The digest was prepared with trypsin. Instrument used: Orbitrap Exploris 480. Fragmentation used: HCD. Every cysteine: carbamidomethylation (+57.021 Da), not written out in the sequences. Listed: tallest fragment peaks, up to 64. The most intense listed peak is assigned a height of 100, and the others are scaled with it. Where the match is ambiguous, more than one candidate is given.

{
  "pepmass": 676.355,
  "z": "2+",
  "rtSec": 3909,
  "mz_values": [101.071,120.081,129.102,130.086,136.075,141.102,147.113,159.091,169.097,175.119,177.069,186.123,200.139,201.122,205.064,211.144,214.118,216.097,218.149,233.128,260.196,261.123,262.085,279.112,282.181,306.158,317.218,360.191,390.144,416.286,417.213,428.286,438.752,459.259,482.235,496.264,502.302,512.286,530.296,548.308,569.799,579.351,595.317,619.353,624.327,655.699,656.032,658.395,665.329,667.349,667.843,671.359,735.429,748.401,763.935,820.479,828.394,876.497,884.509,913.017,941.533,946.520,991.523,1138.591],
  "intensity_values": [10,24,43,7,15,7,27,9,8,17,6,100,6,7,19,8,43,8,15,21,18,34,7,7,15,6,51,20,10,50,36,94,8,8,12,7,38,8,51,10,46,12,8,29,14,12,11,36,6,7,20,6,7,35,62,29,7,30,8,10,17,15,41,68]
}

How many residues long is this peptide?
Residues: 11.

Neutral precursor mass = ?
(m/z − 1.00728) × 2 = 1350.695 Da.

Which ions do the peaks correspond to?
y1: 175.119
y2: 306.158
y5: 619.353
y6: 748.401
y7: 876.497
y7++: 438.752
y8: 991.523
y8++: 496.264
y9: 1138.591
y9++: 569.799
b2: 214.118
a2: 186.123
precursor-H2O++: 667.349
precursor-NH3++: 667.843
imm. F: 120.081

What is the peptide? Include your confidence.
NVFDKESLLMR, 99%

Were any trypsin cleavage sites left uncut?
1, C-terminal to K5.

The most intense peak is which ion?
The ion at m/z 186.123 is a2, corresponding to the first 2 residues (NV), charge 1+, minus CO.

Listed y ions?
y1, y2, y5, y6, y7, y8 and y9.